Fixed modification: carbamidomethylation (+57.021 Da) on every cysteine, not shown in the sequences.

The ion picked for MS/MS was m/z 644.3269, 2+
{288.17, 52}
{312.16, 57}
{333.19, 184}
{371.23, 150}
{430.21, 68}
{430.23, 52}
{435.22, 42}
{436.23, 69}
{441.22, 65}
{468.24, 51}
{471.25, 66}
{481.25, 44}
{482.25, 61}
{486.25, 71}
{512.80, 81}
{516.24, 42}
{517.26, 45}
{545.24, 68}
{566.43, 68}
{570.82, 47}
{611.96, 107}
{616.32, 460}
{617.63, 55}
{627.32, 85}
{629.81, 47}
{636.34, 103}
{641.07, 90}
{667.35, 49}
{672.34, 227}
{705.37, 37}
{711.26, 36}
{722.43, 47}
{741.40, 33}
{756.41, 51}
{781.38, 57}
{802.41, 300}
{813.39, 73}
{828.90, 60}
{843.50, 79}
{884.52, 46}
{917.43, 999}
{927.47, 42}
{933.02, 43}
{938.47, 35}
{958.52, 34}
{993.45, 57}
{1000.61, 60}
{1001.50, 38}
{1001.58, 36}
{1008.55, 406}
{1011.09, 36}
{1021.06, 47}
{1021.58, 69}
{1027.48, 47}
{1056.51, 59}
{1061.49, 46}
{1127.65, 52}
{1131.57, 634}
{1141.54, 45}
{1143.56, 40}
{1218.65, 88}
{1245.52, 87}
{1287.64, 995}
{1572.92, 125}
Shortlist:
* GVK[hydroxyisobutyryl]DWPWWK [very likely]
Mods: hydroxyisobutyrylation on K3
Calculated monoisotopic mass: 1286.6448 Da
Share of listed intensity explained: 54%
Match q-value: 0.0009
Source protein: Unconventional myosin-XVIIIa (Myo18a, Q9JMH9)
Species: Mus musculus
Measured neutral mass: 1286.639 Da
Peak labels: 333.19 y2+, 371.23 b3+, 486.25 b4+, 516.24 K[hydroxyisobutyryl]DW internal, 616.32 y4+, 672.34 b5+, 802.41 y5+, 917.43 y6+, 1131.57 y7+, 1141.54 b8+, 1287.64 precursor+

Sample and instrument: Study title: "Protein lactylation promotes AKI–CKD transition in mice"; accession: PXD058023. Organism: Mus musculus. Sample conditions: material: kidney. Protease: trypsin. The measurements were made on timsTOF Pro. Peaks come from MaxQuant's processed lists, in which most multiply charged fragments are given as 1+.